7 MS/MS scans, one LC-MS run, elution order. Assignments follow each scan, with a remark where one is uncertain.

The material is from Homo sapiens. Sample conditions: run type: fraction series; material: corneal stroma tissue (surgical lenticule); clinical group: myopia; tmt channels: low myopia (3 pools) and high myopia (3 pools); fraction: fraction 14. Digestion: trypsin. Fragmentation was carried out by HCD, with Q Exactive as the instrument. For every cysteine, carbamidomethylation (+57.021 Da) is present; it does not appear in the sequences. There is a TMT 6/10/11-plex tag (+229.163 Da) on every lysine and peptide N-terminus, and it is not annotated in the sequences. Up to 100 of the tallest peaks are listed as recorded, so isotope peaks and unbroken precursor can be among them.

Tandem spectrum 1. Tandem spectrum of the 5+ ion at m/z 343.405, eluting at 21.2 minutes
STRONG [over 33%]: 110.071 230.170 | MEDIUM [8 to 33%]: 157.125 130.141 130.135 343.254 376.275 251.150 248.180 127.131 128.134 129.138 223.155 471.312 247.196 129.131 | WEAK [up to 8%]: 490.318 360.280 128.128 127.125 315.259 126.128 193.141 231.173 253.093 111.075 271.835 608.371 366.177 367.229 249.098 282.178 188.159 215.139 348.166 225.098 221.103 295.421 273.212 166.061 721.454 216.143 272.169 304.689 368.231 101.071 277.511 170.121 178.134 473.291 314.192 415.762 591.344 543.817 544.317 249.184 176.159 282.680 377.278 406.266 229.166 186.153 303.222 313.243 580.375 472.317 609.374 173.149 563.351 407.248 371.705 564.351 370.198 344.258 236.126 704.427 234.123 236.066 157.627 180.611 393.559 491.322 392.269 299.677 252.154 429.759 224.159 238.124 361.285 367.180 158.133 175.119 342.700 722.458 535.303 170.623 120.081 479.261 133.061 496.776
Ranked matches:
1. LQHLHLDHNK 99%
Calculated monoisotopic mass: 1711.9888 Da; Intensity explained: 62%; Protein match: Keratocan (KERA, O60938); Taxon: Homo sapiens; Observed mass: 1711.989 Da; Peptide ends: one end was not made by the enzyme
Peak labels:
- imm. Q, 101.071
- imm. H, 110.071
- imm. H M+1, 111.075
- reporter ion, 126.128
- reporter ion, 127.125
- reporter ion, 127.131
- reporter ion, 128.128
- reporter ion, 128.134
- reporter ion, 129.131
- reporter ion, 129.138
- reporter ion, 130.135
- reporter ion, 130.141
- whole tag, 230.170
- whole tag M+1, 231.173
- b3^2, 304.689
- y3^2, 314.192
- a1, 315.259
- int HLD, 366.177
- int HLD M+1, 367.180
- y4^2, 371.705
- y1, 376.275
- y1 M+1, 377.278
- b5^2, 429.759
- b2, 471.312
- b2 M+1, 472.317
- y2-NH3, 473.291
- int LHLD, 479.261
- y2, 490.318
- y2 M+1, 491.322
- y6^2, 496.776
- b7-NH3^2, 535.303
- b7^2, 543.817
- b7^2 M+1, 544.317
- a3, 580.375
- b3-NH3, 591.344
- b3, 608.371
- b3 M+1, 609.374
- b4-NH3, 704.427
- b4, 721.454
- b4 M+1, 722.458

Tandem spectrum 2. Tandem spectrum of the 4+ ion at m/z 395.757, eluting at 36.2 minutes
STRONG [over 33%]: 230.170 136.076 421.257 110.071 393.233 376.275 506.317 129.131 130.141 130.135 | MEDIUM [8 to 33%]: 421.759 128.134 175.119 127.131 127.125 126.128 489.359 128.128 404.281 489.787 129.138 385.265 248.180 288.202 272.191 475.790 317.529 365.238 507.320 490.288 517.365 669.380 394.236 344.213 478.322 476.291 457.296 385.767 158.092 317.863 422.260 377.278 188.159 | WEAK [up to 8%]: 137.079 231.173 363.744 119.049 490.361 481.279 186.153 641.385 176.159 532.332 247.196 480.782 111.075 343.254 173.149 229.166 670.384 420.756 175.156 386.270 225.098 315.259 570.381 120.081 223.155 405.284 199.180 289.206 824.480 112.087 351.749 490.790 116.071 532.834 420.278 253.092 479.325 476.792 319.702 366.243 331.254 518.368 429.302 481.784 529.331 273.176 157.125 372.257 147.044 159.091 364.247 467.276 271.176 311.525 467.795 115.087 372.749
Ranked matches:
1. NLLRN(deam)HIIK 99%
Calculated monoisotopic mass: 1578.9975 Da; Intensity explained: 55%; Protein match: Transforming growth factor-beta-induced protein ig-h3 (TGFBI, Q15582); Taxon: Homo sapiens; Observed mass: 1578.999 Da
Peak labels:
- imm. H, 110.071
- imm. H M+1, 111.075
- imm. R-NH3, 112.087
- reporter ion, 126.128
- reporter ion, 127.125
- reporter ion, 127.131
- reporter ion, 128.128
- reporter ion, 128.134
- reporter ion, 129.131
- reporter ion, 129.138
- reporter ion, 130.135
- reporter ion, 130.141
- whole tag, 230.170
- whole tag M+1, 231.173
- b1, 344.213
- b4^2, 363.744
- b4^2 M+1, 364.247
- y1, 376.275
- y1 M+1, 377.278
- b5^2, 421.257
- b5^2 M+1, 421.759
- b5^2 M+2, 422.260
- a2, 429.302
- b2, 457.296
- b6-H2O^2, 480.782
- b6-NH3^2, 481.279
- b6-NH3^2 M+1, 481.784
- y2, 489.359
- b6^2, 489.787
- b6^2 M+1, 490.288
- y2 M+1, 490.361
- b6^2 M+2, 490.790
- b3, 570.381
- b5-NH3, 824.480

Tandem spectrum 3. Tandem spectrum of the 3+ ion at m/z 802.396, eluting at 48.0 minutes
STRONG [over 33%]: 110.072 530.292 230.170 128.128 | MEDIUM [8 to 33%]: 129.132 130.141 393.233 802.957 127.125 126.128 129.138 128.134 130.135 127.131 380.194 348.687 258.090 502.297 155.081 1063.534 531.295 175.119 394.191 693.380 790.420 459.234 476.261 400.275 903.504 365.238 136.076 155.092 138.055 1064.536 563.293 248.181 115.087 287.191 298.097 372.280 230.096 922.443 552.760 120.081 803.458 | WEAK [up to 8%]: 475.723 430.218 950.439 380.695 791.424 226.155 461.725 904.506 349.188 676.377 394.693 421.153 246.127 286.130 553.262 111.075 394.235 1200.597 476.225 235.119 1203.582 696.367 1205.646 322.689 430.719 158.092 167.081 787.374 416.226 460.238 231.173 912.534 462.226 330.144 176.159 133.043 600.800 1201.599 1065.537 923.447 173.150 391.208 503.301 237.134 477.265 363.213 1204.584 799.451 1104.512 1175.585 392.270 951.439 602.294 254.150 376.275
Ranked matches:
1. YHPCYPGVHCINLSPGFR as its M+2 isotope 99%
Calculated monoisotopic mass: 2402.1615 Da; Intensity explained: 77%; Protein match: Thrombospondin-4 (THBS4, P35443); Taxon: Homo sapiens; Observed mass: 2404.166 Da (M+2 peak)
Peak labels:
- imm. H, 110.072
- imm. H M+1, 111.075
- imm. F, 120.081
- reporter ion, 126.128
- reporter ion, 127.125
- reporter ion, 127.131
- reporter ion, 128.128
- reporter ion, 128.134
- reporter ion, 129.132
- reporter ion, 129.138
- reporter ion, 130.135
- reporter ion, 130.141
- imm. C(cam), 133.043
- imm. Y, 136.076
- int PG, 155.081
- y1-NH3, 158.092
- y1, 175.119
- int PC-CO, 230.096
- whole tag, 230.170
- whole tag M+1, 231.173
- int HP, 235.119
- int VH, 237.134
- int PGV, 254.150
- int PC, 258.090
- int HC, 298.097
- a1, 365.238
- int PGVH, 391.208
- b1, 393.233
- b4^2, 394.191
- b1 M+1, 394.235
- b4^2 M+1, 394.693
- int PCY, 421.153
- y4-NH3, 459.234
- y4-NH3 M+1, 460.238
- b5^2, 475.723
- b5^2 M+1, 476.225
- y4, 476.261
- y4 M+1, 477.265
- a2, 502.297
- a2 M+1, 503.301
- b2, 530.292
- b2 M+1, 531.295
- b7^2, 552.760
- b7^2 M+1, 553.262
- y5, 563.293
- y10^2, 600.800
- b8^2, 602.294
- y6, 676.377
- b4, 787.374
- y7, 790.420
- y7 M+1, 791.424
- y8, 903.504
- y8 M+1, 904.506
- a5, 922.443
- a5 M+1, 923.447
- b5, 950.439
- b5 M+1, 951.439
- y9, 1063.534
- y9 M+1, 1064.536
- y9 M+2, 1065.537
- b7, 1104.512
- a8, 1175.585
- y10, 1200.597
- y10 M+1, 1201.599
- b8, 1203.582
- b8 M+1, 1204.584

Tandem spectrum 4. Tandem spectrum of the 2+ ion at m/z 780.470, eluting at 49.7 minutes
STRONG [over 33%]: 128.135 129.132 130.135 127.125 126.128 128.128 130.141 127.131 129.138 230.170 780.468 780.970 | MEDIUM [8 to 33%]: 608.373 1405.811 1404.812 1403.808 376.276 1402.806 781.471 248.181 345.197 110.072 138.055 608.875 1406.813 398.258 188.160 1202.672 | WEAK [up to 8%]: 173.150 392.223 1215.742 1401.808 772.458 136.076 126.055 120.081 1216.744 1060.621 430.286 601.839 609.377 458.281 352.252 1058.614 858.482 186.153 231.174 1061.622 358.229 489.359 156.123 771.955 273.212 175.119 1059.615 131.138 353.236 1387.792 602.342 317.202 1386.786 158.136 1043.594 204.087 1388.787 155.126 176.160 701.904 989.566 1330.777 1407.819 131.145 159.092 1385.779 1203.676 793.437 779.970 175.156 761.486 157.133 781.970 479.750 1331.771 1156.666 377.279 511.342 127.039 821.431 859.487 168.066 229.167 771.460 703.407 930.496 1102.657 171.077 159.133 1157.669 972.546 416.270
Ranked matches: none found
Observed mass: 1558.925 Da

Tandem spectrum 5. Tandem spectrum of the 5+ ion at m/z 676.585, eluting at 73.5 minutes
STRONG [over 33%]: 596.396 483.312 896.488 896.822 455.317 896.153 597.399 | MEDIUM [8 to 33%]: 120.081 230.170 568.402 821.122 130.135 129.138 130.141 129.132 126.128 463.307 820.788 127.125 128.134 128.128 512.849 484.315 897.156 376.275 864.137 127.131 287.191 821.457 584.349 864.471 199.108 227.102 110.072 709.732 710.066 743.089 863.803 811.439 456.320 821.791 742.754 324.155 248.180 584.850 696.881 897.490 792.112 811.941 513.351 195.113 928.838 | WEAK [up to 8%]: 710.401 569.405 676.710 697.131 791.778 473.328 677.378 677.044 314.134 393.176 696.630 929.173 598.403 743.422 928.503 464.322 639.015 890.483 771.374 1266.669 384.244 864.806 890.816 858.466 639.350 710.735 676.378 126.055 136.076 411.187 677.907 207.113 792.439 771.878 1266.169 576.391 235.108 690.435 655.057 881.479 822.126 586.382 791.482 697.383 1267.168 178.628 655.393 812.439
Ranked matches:
1. GPVLPPESFVVLHRPNQDQILTNLSK + a sodium ion in place of a proton (+21.982 Da) (site open) 90%
Protein match: Procollagen C-endopeptidase enhancer 1 (PCOLCE, Q15113); Taxon: Homo sapiens; Observed mass: 3377.889 Da
Peak labels:
- imm. H, 110.072
- imm. F, 120.081
- reporter ion, 126.128
- reporter ion, 127.125
- reporter ion, 127.131
- reporter ion, 128.128
- reporter ion, 128.134
- reporter ion, 129.132
- reporter ion, 129.138
- reporter ion, 130.135
- reporter ion, 130.141
- int PP, 195.113
- int PE-CO, 199.108
- int SF-CO, 207.113
- int PE, 227.102
- whole tag, 230.170
- int SF, 235.108
- b1, 287.191
- int PES, 314.134
- int PPE, 324.155
- y1, 376.275
- b2, 384.244
- int PPES, 411.187
- a3, 455.317
- a3 M+1, 456.320
- y2, 463.307
- b3, 483.312
- b3 M+1, 484.315
- a4, 568.402
- a4 M+1, 569.405
- y3, 576.391
- b4, 596.396
- b4 M+1, 597.399
- b4 M+2, 598.403
- y14^3, 639.015
- y14^3 M+1, 639.350
- y4, 690.435
- y10-H2O^2, 696.881
- y10-H2O^2 M+1, 697.383
- y16^3, 709.732
- y16^3 M+1, 710.066
- y16^3 M+2, 710.401
- y16^3 M+3, 710.735
- y17^3, 742.754
- y17^3 M+1, 743.089
- y17^3 M+2, 743.422
- y5, 791.482
- y18^3, 791.778
- y18^3 M+1, 792.112
- y18^3 M+2, 792.439
- y12^2, 811.439
- y12^2 M+1, 811.941
- y12^2 M+2, 812.439
- y19^3, 820.788
- y19^3 M+1, 821.122
- y19^3 M+2, 821.457
- y19^3 M+3, 821.791
- y20^3, 863.803
- y20^3 M+1, 864.137
- y20^3 M+2, 864.471
- y20^3 M+3, 864.806
- y21^3, 896.153
- y21^3 M+1, 896.488
- y21^3 M+2, 896.822
- y21^3 M+3, 897.156
- y22^3, 928.503
- y22^3 M+1, 928.838
- y22^3 M+2, 929.173

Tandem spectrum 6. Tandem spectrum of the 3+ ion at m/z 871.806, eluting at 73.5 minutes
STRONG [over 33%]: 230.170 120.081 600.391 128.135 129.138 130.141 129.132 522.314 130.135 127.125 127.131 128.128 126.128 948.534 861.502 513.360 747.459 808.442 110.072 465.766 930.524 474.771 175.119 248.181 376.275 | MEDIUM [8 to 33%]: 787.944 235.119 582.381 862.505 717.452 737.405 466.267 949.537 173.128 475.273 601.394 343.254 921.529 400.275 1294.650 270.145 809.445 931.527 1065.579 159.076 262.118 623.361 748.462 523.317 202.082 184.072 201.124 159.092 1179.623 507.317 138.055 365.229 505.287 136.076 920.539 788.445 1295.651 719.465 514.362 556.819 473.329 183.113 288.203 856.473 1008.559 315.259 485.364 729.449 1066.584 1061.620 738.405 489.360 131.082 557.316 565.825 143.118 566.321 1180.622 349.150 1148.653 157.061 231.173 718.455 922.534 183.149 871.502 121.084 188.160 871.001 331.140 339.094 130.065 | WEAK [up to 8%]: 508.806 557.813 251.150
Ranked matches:
1. LGLSFNSISAVDNGSLANTPHLR as its M+1 isotope 99%
Calculated monoisotopic mass: 2611.3921 Da; Intensity explained: 79%; Protein match: Decorin (DCN, P07585); Taxon: Homo sapiens; Observed mass: 2612.396 Da (M+1 peak)
Peak labels:
- imm. H, 110.072
- imm. F, 120.081
- imm. F M+1, 121.084
- reporter ion, 126.128
- reporter ion, 127.125
- reporter ion, 127.131
- reporter ion, 128.128
- reporter ion, 128.135
- reporter ion, 129.132
- reporter ion, 129.138
- reporter ion, 130.135
- reporter ion, 130.141
- int SA-CO, 131.082
- int SA, 159.076
- int LS-CO, 173.128
- y1, 175.119
- int LS-H2O, 183.113
- int NS-H2O, 184.072
- int LS, 201.124
- int NS, 202.082
- whole tag, 230.170
- whole tag M+1, 231.173
- int PH, 235.119
- int HL, 251.150
- int FN, 262.118
- y2, 288.203
- a1, 315.259
- int SFN-H2O, 331.140
- b1, 343.254
- int SFN, 349.150
- b2, 400.275
- a3, 485.364
- y4-NH3, 505.287
- b3, 513.360
- b3 M+1, 514.362
- y4, 522.314
- y4 M+1, 523.317
- b4-H2O, 582.381
- b4, 600.391
- b4 M+1, 601.394
- y5, 623.361
- a5, 719.465
- b5-H2O, 729.449
- y6, 737.405
- y6 M+1, 738.405
- b5, 747.459
- b5 M+1, 748.462
- y7, 808.442
- y7 M+1, 809.445
- b6, 861.502
- b6 M+1, 862.505
- a7, 920.539
- y8, 921.529
- y8 M+1, 922.534
- b7-H2O, 930.524
- b7-H2O M+1, 931.527
- b7, 948.534
- b7 M+1, 949.537
- y9, 1008.559
- b8, 1061.620
- y10, 1065.579
- y10 M+1, 1066.584
- b9, 1148.653
- y11, 1179.623
- y11 M+1, 1180.622
- y12, 1294.650
- y12 M+1, 1295.651

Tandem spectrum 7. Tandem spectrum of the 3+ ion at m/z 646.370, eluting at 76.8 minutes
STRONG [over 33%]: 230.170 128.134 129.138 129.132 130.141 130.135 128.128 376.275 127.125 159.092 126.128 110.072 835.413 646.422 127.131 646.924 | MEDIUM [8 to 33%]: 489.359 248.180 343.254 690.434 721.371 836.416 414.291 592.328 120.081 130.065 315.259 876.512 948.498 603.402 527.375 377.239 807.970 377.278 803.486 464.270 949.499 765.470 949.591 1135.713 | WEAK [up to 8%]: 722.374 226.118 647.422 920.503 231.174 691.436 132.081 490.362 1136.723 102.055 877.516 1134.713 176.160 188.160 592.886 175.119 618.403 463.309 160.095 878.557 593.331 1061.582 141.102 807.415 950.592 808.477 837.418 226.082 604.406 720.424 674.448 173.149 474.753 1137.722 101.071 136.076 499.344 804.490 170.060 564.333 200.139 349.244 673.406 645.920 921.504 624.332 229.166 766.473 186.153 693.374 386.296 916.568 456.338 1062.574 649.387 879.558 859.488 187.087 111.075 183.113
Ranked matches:
1. FSQENIIWSNLK 99%
Calculated monoisotopic mass: 1936.0824 Da; Intensity explained: 71%; Protein match: Thrombospondin-4 (THBS4, P35443); Taxon: Homo sapiens; Observed mass: 1936.088 Da; Peptide ends: one end was not made by the enzyme
Peak labels:
- imm. Q, 101.071
- imm. E, 102.055
- imm. F, 120.081
- reporter ion, 126.128
- reporter ion, 127.125
- reporter ion, 127.131
- reporter ion, 128.128
- reporter ion, 128.134
- reporter ion, 129.132
- reporter ion, 129.138
- reporter ion, 130.135
- reporter ion, 130.141
- imm. W, 159.092
- imm. W M+1, 160.095
- whole tag, 230.170
- whole tag M+1, 231.174
- a1, 349.244
- y1, 376.275
- b1, 377.239
- y1 M+1, 377.278
- b2, 464.270
- y2, 489.359
- y2 M+1, 490.362
- a3, 564.333
- b3, 592.328
- b3 M+1, 593.331
- y3, 603.402
- y3 M+1, 604.406
- y4-NH3, 673.406
- y4, 690.434
- y4 M+1, 691.436
- a4, 693.374
- b4, 721.371
- b4 M+1, 722.374
- a5, 807.415
- b5, 835.413
- b5 M+1, 836.416
- b5 M+2, 837.418
- y5-NH3, 859.488
- y5, 876.512
- y5 M+1, 877.516
- a6, 920.503
- a6 M+1, 921.504
- b6, 948.498
- b6 M+1, 949.499
- b7, 1061.582